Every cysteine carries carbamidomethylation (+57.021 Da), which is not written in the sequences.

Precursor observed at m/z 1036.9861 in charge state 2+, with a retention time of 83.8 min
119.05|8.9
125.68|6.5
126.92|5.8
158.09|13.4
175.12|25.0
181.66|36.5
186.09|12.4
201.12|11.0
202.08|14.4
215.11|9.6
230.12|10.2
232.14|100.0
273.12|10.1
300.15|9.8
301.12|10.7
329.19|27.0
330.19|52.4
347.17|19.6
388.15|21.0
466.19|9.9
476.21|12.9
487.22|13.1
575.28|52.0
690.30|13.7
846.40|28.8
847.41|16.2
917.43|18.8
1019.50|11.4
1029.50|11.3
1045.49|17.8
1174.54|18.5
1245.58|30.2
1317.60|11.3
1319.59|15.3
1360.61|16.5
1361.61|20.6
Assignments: 175.12 = y1; 232.14 = y2; 347.17 = y3; 476.21 = y4; 575.28 = y5; 690.30 = y6; 846.40 = y8; 917.43 = y9; 1045.49 = y10; 1174.54 = y11; 1245.58 = y12; 1360.61 = y13; 487.22 = b5; 158.09 = y1-NH3; 215.11 = y2-NH3; 186.09 = int. NA; 202.08 = int. SN; 273.12 = int. SNA; 300.15 = int. ADL; 301.12 = int. NAD; 388.15 = int. SNAD; 1361.61 = y13 13C
Top candidate: VSNADLLDAEQAGVDVEDGR, probability 0.90
Modified residues: none
Chemical formula: C84H137N25O36
Theoretical neutral mass: 2071.9658 Da
Intensity explained: 68%
Backbone bonds with an ion: 13 of 19
Observed mass: 2071.958 Da

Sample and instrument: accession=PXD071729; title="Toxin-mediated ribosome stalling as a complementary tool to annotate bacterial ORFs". The sample material stems from Mycobacterium tuberculosis H37Rv. The protease used was trypsin. Analysis was carried out on Orbitrap Eclipse.